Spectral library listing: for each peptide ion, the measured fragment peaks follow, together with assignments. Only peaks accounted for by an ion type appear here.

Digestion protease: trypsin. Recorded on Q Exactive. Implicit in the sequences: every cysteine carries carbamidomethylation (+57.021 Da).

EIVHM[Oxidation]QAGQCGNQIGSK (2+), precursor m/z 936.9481
215.138   1000 a2; 225.122   183 b2-H2O; 234.144   183 y2; 242.148   134 int. QI; 243.132   884 b2; 291.165   998 y3; 324.190   218 b3-H2O; 342.200   343 b3
404.249   427 y4; 460.157   98 int. QCGN; 515.282   93 y5-NH3; 532.303   123 y5; 646.346   110 y6; 703.366   293 y7; 846.375   101 y8-NH3; 863.399   447 y8
974.433   104 y9-NH3; 991.460   88 y9; 1048.479   335 y10; 1513.659   121 y14-H2O
P(correct): 90%